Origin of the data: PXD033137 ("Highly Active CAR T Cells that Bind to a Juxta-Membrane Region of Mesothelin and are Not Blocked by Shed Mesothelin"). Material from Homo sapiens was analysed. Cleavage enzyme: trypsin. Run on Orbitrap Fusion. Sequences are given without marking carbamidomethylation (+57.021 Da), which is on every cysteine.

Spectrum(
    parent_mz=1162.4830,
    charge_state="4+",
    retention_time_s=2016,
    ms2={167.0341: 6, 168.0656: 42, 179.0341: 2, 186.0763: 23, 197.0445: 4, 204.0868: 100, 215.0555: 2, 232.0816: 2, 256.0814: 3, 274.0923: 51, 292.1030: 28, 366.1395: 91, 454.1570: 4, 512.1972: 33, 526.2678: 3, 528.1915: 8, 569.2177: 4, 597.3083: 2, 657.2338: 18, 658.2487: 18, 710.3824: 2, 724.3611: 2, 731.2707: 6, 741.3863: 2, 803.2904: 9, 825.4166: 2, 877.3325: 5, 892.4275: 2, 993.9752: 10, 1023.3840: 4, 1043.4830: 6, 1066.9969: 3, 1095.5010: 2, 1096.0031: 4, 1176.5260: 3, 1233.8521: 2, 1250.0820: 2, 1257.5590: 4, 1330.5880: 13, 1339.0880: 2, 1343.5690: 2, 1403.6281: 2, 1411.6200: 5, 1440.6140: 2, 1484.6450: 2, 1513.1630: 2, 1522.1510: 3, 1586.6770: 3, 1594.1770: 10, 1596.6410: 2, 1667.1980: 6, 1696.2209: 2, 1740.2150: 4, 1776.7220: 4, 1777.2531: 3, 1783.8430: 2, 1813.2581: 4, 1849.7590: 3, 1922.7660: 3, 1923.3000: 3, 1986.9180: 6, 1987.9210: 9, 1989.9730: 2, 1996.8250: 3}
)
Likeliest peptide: ALSQQNVSMDLATFMK, glycosylated (about 2862 Da of glycan, composition uncertain), taking the precursor as the M+1 isotope peak (90%)
Neutral mass: 4645.903 Da
Peak assignments: oxonium HexNAc-2H2O at 168.0656 | oxonium HexNAc-H2O at 186.0763 | oxonium HexNAc at 204.0868 | oxonium NeuAc-H2O at 274.0923 | oxonium NeuAc at 292.1030 | oxonium HexHexNAc at 366.1395 | oxonium HexHexNAcFuc at 512.1972 | y4 at 526.2678 | oxonium Hex2HexNAc at 528.1915 | y5 at 597.3083 | oxonium HexHexNAcNeuAc at 657.2338 | y6 at 710.3824 | b7-NH3 at 724.3611 | b7 at 741.3863 | y7 at 825.4166 | Y0++ at 892.4275 | Y1++ at 993.9752 | y9 at 1043.4830 | Y1+Fuc++ at 1066.9969 | Y2++ at 1095.5010 | Y2++ isotope at 1096.0031 | Y3++ at 1176.5260 | Y4++ at 1257.5590 | Y0 at 1783.8430 | Y1 at 1986.9180 | Y1 isotope at 1987.9210